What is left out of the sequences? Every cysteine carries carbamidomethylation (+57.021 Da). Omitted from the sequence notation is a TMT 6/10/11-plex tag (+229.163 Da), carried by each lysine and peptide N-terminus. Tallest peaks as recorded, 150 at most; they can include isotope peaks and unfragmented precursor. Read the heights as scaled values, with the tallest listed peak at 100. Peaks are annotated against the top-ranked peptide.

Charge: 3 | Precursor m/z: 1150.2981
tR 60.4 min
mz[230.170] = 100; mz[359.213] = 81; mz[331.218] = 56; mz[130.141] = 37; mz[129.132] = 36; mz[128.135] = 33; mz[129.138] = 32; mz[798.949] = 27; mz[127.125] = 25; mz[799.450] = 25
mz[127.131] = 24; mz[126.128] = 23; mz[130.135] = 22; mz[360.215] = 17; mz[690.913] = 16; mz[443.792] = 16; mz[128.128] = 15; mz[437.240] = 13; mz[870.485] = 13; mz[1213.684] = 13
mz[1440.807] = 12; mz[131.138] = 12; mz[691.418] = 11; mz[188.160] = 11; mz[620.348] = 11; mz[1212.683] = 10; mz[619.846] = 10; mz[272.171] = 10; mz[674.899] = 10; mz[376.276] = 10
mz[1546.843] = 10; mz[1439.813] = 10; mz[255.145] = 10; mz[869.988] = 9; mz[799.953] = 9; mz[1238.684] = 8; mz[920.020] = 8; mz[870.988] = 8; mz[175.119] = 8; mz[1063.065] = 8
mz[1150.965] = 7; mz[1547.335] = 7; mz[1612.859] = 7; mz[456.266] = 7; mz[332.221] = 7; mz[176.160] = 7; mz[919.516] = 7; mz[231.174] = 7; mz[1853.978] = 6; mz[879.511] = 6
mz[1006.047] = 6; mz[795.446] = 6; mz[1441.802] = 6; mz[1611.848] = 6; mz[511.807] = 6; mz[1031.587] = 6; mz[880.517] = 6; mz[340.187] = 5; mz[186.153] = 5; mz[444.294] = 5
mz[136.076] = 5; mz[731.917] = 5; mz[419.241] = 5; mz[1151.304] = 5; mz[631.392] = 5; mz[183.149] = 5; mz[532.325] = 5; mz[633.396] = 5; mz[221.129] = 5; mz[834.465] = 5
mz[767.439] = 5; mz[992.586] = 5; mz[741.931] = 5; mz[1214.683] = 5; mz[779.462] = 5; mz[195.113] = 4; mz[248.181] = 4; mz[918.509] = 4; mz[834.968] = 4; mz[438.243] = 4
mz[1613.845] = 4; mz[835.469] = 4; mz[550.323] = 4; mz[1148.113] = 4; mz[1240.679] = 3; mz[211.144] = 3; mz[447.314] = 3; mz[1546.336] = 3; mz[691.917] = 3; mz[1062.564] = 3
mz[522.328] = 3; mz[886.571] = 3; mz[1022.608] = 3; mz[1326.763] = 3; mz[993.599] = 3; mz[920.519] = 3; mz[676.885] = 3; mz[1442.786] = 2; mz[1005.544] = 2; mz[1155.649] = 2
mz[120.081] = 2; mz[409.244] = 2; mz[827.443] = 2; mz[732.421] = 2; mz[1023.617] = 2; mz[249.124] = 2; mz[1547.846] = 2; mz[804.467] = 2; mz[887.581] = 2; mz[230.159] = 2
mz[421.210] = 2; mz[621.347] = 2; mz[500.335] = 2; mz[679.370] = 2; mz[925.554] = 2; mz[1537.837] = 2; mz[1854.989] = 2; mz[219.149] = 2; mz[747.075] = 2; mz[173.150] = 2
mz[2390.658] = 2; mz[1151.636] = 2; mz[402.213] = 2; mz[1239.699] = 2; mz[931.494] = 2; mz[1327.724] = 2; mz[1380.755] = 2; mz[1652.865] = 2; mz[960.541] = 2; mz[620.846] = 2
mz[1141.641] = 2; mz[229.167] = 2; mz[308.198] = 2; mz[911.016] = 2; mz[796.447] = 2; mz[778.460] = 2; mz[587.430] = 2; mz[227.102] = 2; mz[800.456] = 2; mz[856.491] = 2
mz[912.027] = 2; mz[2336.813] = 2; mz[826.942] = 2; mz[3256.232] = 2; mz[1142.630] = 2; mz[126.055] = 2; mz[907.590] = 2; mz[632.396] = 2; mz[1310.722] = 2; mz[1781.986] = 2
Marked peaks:
| m/z | ion |
|---|---|
| 230.170 | cleaved tag |
| 359.213 | b1 |
| 331.218 | a1 |
| 130.141 | reporter ion |
| 129.132 | reporter ion |
| 128.135 | reporter ion |
| 129.138 | reporter ion |
| 798.949 | b10^2+ |
| 127.125 | reporter ion |
| 799.450 | b10^2+ isotope |
| 127.131 | reporter ion |
| 126.128 | reporter ion |
| 130.135 | reporter ion |
| 360.215 | b1 isotope |
| 690.913 | b8^2+ |
| 128.128 | reporter ion |
| 437.240 | int PPLE |
| 870.485 | b12^2+ isotope |
| 1213.684 | y10 isotope |
| 1440.807 | y12 isotope |
| 131.138 | reporter ion |
| 691.418 | b8^2+ isotope |
| 1212.683 | y10 |
| 272.171 | y2 |
| 1439.813 | y12 |
| 255.145 | y2-17 |
| 869.988 | b12^2+ |
| 799.953 | b10^2+ 2nd isotope |
| 920.020 | b13^2+ isotope |
| 870.988 | b12^2+ 2nd isotope |
| 175.119 | y1 |
| 1612.859 | y14 isotope |
| 456.266 | b2 |
| 332.221 | a1 isotope |
| 919.516 | b13^2+ |
| 231.174 | cleaved tag isotope |
| 879.511 | y7 |
| 795.446 | b5 |
| 1441.802 | y12 2nd isotope |
| 1611.848 | y14 |
| 880.517 | y7 isotope |
| 340.187 | int PLE |
| 136.076 | immonium Y |
| 419.241 | y3 |
| 631.392 | y5 |
| 183.149 | int PL-28 |
| 532.325 | y4 |
| 633.396 | b7^2+ |
| 221.129 | int TF-28 |
| 834.465 | b11^2+ |
| 992.586 | y8 |
| 1214.683 | y10 2nd isotope |
| 195.113 | int PP |
| 834.968 | b11^2+ isotope |
| 438.243 | int PPLE isotope |
| 835.469 | b11^2+ 2nd isotope |
| 550.323 | int PPLEL |
| 211.144 | int PL |
| 691.917 | b8^2+ 2nd isotope |
| 1062.564 | b16^2+ |
| 920.519 | b13^2+ 2nd isotope |
| 1005.544 | b15^2+ |
| 1155.649 | y9 |
| 120.081 | immonium F |
| 249.124 | int TF |
| 925.554 | int PLELKD |
| 402.213 | y3-17 |
| 1327.724 | y22^2+ |
| 308.198 | int PPL |
| 911.016 | b13-17^2+ |
| 796.447 | b5 isotope |
| 778.460 | y6 |
| 800.456 | b10^2+ 3rd isotope |
| 632.396 | y5 isotope |
First choice: EPPLELKDTDAAVGDNIGYITFVLFPR
Confidence: secure, 99%
Chemical formula: C154[13C]8H252N34[15N]2O46
Monoisotopic mass: 3447.8696 Da
Intensity explained: 76%
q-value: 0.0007
From protein: Actin-related protein 2/3 complex subunit 2 (Arpc2, Q9CVB6)
Location: 204-230
Protein's organism: Mus musculus
Precursor neutral mass: 3447.872 Da
Residues the ladder does not order: P3-E5, L6-K7, T9-D10, G14-D15

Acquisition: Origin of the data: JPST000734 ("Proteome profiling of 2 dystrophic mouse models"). Taxonomy: Mus musculus. Sample conditions: strain: C57BL/6 background; material: tibialis anterior muscle; health: mixed: healthy and Duchenne muscular dystrophy models; multiplexed genotypes: wild type, mdx, mdx52 (3 mice each); fraction: IEF fraction 21. Protein cleavage by trypsin. For these measurements the instrument was Q Exactive and fragmentation was done by HCD.